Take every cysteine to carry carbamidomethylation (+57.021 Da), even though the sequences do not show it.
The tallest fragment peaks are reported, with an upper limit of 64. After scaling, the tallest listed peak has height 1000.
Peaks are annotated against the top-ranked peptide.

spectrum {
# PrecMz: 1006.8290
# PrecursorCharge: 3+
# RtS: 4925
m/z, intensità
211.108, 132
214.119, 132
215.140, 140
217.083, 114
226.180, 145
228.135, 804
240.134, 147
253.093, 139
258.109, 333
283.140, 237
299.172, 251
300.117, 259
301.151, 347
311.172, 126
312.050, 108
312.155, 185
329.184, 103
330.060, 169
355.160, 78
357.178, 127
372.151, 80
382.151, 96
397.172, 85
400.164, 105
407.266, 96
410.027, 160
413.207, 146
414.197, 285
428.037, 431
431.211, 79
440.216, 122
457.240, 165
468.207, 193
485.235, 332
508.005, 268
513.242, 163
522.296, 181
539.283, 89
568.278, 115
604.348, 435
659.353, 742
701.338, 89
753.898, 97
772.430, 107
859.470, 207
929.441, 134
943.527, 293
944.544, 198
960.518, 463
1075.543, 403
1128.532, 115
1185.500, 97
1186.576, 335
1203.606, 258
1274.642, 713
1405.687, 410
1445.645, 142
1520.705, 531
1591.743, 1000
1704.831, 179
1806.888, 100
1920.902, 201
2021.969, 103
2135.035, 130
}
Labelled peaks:
* 407.27 = y3
* 522.30 = y4
* 659.35 = y5
* 772.43 = y6
* 859.47 = y7
* 960.52 = y8
* 1075.54 = y9
* 1203.61 = y10
* 1274.64 = y11
* 1405.69 = y12
* 1520.71 = y13
* 1591.74 = y14
* 1704.83 = y15
* 1920.90 = y17
* 2021.97 = y18
* 2135.04 = y19
* 228.14 = b2
* 299.17 = b3
* 414.20 = b4
* 485.24 = b5
* 1186.58 = y10-NH3
* 211.11 = b2-NH3
* 397.17 = b4-NH3
* 468.21 = b5-NH3
* 457.24 = a5
* 214.12 = internal VN
* 215.14 = internal LT
* 217.08 = internal TD
* 253.09 = internal HD
* 258.11 = internal ADA
* 283.14 = internal VNS-H2O
* 301.15 = internal VNS
* 357.18 = internal ADAV
* 400.16 = internal HDF
* 431.21 = internal LTDT
Best match: NIADAVNSVLTDTIADMAQDTSIHDFIK (confident)
Mods: none
Elemental formula: C129H208N34O47S
Calculated mass: 3017.4652 Da
Share of listed intensity explained: 68%
Residues whose order the peaks leave open: N1-I2, V6-V9, D12-T13, F26-K28

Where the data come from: The proteins underwent trypsin digestion.